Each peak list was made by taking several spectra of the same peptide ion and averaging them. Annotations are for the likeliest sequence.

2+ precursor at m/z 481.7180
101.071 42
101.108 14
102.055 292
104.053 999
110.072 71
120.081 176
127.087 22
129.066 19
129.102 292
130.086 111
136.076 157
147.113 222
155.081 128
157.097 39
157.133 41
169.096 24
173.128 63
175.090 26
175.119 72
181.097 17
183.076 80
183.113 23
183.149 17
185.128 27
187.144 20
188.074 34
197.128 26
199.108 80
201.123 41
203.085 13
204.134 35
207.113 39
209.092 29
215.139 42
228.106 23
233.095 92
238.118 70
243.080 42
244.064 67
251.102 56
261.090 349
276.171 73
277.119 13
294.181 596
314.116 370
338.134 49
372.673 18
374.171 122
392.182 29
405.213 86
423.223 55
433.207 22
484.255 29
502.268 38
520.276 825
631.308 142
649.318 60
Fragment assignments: 104.05 [imm. M] | 520.28 [y(4)] | 294.18 [y(2)] | 314.12 [b(3)] | 261.09 [internal ME] | 102.06 [imm. E] | 129.10 [y(1)-H2O] | 147.11 [y(1)] | 120.08 [imm. F] | 631.31 [y(5)-H2O] | 155.08 [a(2)] | 374.17 [internal PEF] | 130.09 [y(1)-NH3] | 233.10 [internal ME-CO] | 405.21 [y(3)-H2O] | 183.08 [b(2)] | 276.17 [y(2)-H2O] | 649.32 [y(5)] | 423.22 [y(3)] | 243.08 [internal ME-H2O] | 502.27 [y(4)-H2O] | 175.09 [internal AM-CO] | 101.11 [imm. K] | 277.12 [internal EF] | 203.09 [internal AM]
Proposed sequence: E[Glu->pyro-Glu]AMEPEFK
Estimated confidence: 99%
Alternatives: -
Chemical formula: C43H63N9O14S; Calculated mass: 961.4215 Da; Cleavages seen: 6 of 7; From protein: Serine hydroxymethyltransferase (glyA, P0A825); Residues: 278-285; Species: Escherichia coli; Stretches of unproven order: E1-A2

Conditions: Sample: Escherichia coli. Method used for fragmentation: HCD.